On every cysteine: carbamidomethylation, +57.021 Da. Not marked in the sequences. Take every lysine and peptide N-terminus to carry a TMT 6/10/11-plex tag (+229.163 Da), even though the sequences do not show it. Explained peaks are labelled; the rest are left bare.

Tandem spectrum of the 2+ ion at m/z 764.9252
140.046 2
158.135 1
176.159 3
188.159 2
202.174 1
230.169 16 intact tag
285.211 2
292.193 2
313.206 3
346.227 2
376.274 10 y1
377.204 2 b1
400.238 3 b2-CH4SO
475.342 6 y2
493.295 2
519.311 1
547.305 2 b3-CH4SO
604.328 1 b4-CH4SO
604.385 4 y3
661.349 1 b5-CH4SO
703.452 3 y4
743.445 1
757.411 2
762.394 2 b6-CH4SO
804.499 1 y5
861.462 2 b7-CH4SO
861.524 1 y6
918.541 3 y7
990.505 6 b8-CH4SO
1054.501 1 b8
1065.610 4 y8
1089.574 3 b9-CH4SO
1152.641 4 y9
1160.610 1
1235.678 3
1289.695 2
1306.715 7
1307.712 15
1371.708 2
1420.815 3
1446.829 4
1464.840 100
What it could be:
1. M(ox)SFGGTVEVK | very high, 99%
Modifications: oxidation on M1 | Theoretical neutral mass: 1527.8373 Da | Precursor error: -0.9 ppm | Share of listed intensity explained: 32% | Organism: Nematostella vectensis | Residues the ladder does not order: none

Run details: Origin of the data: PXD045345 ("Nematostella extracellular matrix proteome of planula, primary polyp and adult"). In terms of species, the sample is from Nematostella vectensis. Recorded for this sample: material: decellularized mesoglea (extracellular matrix). Proteolysis was carried out with trypsin. Note that the instrument was Q Exactive.